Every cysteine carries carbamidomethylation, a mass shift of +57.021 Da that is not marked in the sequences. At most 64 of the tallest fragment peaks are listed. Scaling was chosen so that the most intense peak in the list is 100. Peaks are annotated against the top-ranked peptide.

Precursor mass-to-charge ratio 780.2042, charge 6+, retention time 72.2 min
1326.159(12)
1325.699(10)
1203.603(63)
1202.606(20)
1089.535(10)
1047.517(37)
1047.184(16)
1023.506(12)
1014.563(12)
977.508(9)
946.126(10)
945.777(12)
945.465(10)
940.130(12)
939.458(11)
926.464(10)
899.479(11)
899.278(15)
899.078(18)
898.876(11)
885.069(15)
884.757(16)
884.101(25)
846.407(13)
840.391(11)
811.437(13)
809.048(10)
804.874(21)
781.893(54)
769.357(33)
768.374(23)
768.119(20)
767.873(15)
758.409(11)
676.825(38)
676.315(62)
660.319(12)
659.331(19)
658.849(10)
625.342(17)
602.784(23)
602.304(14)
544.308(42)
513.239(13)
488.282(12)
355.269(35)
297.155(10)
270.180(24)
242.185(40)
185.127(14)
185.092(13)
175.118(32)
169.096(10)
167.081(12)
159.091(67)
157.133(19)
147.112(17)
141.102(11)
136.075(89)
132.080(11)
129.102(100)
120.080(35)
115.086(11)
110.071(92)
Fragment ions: y1 = 175.118, y4 = 488.282, y5 = 625.342, y7 = 811.437, y8 = 926.464, y9 = 1089.535, y10²⁺ = 602.784, y11²⁺ = 676.315, y12²⁺ = 769.357, y12³⁺ = 513.239, y13²⁺ = 804.874, y14²⁺ = 840.391, b22³⁺ = 846.407, b23³⁺ = 884.101, b25³⁺ = 945.465, b27³⁺ = 1023.506, b28³⁺ = 1047.184, internal AI-CO = 157.133, internal PS-H2O = 167.081, internal PS = 185.092, internal AI = 185.127, imm(H) = 110.071, imm(F) = 120.080, imm(Y) = 136.075, imm(W) = 159.091, b28³⁺ M+1 = 1047.517
Possible identities: {"GEQTKNPDLHEDNVTEQTHHIIIPSYAAWFDYN(deam)SVHAIER": 0.90}
Modifications: deamidation on N33
Elemental formula: C207H303N57O68
Calculated mass: 4675.2004 Da
Error: -4.0 ppm
Protein: SWI/SNF complex subunit SMARCC2 (SMARCC2, Q8TAQ2)
Position in protein: 404-443
Protein's organism: Homo sapiens

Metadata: Species sampled: Homo sapiens. PBAF (expressed in Expi293F cells) mixed 1:1 with acetylated nucleosome plus ADP-BeF3, cross-linked with DSS, acetone precipitated, reduced, alkylated, trypsin digested, C18 desalted; EASY-nLC, Q Exactive DDA, pLink2 analysis. Proteins were subjected to digestion with trypsin. The mass spectrometer used was Q Exactive, with HCD as the fragmentation method.